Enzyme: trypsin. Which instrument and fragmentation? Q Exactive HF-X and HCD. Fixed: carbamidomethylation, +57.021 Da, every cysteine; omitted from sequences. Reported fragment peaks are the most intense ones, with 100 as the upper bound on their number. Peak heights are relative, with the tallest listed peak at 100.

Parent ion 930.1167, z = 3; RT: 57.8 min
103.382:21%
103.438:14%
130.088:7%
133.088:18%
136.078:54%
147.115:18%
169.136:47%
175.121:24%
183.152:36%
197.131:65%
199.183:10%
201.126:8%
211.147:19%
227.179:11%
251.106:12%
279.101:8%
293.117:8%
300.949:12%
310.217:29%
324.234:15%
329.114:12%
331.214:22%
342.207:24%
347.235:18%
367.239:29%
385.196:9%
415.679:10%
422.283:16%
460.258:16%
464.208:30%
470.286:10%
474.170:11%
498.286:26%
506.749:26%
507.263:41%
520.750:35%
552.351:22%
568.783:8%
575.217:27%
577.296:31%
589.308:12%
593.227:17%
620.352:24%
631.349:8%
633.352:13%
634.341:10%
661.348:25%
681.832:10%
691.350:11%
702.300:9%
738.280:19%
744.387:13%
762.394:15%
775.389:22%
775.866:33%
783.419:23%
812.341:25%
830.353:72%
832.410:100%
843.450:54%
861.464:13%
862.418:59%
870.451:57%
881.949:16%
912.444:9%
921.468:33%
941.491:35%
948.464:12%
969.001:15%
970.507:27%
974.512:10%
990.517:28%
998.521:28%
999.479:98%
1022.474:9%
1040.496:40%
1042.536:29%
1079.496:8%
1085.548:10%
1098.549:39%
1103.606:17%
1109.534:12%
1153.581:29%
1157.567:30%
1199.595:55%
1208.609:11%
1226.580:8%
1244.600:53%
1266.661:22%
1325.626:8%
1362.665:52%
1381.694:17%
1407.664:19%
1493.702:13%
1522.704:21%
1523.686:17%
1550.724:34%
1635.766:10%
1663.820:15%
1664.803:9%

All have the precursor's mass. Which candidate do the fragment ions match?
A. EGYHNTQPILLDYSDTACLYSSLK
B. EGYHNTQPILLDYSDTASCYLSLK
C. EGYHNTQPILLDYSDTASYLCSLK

The answer is C.

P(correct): 90%
Ions assigned: b_7 at 830.353 | y_7 at 870.451 | imm(Y) at 136.078 | y_11 at 1244.600 | y_4 at 507.263 | b_9 at 1040.496 | b_9++ at 520.750 | y_8 at 941.491 | b_10++ at 577.296 | y_10 at 1157.567 | b_8++ at 464.208 | y_9 at 1042.536 | b_10 at 1153.581 | b_7-H2O at 812.341 | int LLD at 342.207 | y_5 at 620.352 | y_6 at 783.419 | b_11 at 1266.661 | int PILLD at 552.351 | y_13 at 1522.704 | y_12 at 1407.664 | y_1 at 147.115 | y_3 at 347.235 | b_12 at 1381.694 | int PIL at 324.234 | b_12++ at 691.350 | y_19-H2O++ at 1085.548 | b_7++ at 415.679 | y_14 at 1635.766 | b_9-H2O at 1022.474 | b_6 at 702.300 | y_11-H2O at 1226.580 | b_10-NH3++ at 568.783 | y_1-NH3 at 130.088